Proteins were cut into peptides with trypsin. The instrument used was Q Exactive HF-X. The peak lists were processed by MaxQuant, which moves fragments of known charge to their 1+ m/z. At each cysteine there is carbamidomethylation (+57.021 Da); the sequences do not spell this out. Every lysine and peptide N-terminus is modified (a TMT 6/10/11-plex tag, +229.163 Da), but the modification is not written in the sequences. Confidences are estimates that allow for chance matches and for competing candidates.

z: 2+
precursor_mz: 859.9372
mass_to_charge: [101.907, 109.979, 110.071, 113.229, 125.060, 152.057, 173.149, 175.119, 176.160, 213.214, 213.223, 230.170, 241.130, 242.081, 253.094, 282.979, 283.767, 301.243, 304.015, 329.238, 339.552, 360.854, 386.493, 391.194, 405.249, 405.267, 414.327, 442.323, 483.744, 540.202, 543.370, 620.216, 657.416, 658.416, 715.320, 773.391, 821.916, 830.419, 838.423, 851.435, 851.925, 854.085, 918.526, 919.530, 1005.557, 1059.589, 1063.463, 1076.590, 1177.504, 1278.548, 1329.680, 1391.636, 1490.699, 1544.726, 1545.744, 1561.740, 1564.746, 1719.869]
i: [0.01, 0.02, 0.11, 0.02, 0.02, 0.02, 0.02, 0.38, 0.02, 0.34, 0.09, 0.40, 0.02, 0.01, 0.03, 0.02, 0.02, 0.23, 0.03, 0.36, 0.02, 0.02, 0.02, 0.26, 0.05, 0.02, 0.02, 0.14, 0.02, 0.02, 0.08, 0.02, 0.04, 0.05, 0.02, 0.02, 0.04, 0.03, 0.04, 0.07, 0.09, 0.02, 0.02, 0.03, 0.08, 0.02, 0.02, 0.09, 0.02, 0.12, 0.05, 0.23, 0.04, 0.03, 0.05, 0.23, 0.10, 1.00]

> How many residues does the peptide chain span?
The peptide is 13 residues long.

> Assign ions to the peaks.
230.170 whole tag | 175.119 y1 | 329.238 b1 | 391.194 y3 | 301.243 a1 | 442.323 b2 | 110.071 Imm-H | 1076.590 b8 | 1005.557 b7 | 543.370 b3 | 657.416 b4 | 918.526 b6 | 414.327 a2

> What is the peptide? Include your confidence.
VITNFNSAHDTDR
Assignment confidence: very strong

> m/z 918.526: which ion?
Assignment for m/z 918.526: b6, i.e. the first 6 residues (VITNFN), charge 1+.

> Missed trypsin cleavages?
There are none.

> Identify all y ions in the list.
y1 and y3.